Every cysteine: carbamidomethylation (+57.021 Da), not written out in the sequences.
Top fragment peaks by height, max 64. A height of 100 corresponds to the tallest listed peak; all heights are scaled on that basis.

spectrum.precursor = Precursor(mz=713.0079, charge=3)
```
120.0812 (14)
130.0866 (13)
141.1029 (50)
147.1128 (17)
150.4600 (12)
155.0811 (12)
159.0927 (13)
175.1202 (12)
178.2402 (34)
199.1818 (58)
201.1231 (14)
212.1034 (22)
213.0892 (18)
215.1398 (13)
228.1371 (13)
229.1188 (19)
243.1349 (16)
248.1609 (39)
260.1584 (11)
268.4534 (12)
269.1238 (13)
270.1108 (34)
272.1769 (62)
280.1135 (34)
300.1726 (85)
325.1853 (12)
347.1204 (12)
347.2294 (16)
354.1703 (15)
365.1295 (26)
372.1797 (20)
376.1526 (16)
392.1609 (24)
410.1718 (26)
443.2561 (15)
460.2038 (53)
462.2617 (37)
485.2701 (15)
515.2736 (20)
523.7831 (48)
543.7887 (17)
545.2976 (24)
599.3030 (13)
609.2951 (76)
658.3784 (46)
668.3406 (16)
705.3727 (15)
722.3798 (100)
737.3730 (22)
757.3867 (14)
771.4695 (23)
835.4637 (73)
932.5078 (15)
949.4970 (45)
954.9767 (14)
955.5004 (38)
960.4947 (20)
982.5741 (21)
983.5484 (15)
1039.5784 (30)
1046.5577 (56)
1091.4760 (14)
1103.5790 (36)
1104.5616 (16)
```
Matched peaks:
* 722.3798 = y6+
* 300.1726 = b2+
* 609.2951 = y5+
* 835.4637 = y7+
* 272.1769 = a2+
* 1046.5577 = y9+
* 460.2038 = b3+
* 523.7831 = y9++
* 658.3784 = y6-CH4SO+
* 949.4970 = y8+
* 248.1609 = y2+
* 462.2617 = y4+
* 1103.5790 = y10+
* 270.1108 = int GPD
* 1039.5784 = y10-CH4SO+
* 365.1295 = int CFG
* 545.2976 = y5-CH4SO+
* 771.4695 = y7-CH4SO+
* 212.1034 = int PN
* 737.3730 = y14++
* 515.2736 = y9-NH3++
* 213.0892 = int PD
* 147.1128 = y1+
* 543.7887 = y10-NH3++
* 376.1526 = int LM(+15.99)D
* 347.2294 = y3+
* 705.3727 = y14-CH4SO++
* 120.0812 = imm F
* 201.1231 = int VT
* 1091.4760 = b10+
* 159.0927 = imm W
* 269.1238 = int GPN
* 228.1371 = int NL
* 130.0866 = y1-NH3+
* 155.0811 = int GP
* 347.1204 = int WC
ID: IWCFGPDGTGPNLLM(+15.99)DVTK [high]
Modified residues: oxidation on M15
Molecular formula: C95H145N23O29S2
Precursor error: -0.1 ppm
Protein: Elongation factor 2 (eef-2, P29691)
Residues: 643-661
Precursor neutral mass: 2136.002 Da
Order not shown by the fragments: I1-W2, F4-G5, P6-T9

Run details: Sample organism: Caenorhabditis elegans. Sample conditions: material: whole body; genotype: wild type; treatment: Pseudomonas lurida MYb11; time: 12 h post L4 (young adult); medium: peptone-free medium plates. Peptides were produced with trypsin as the protease. Note that the data were acquired on Orbitrap Fusion Lumos with HCD fragmentation.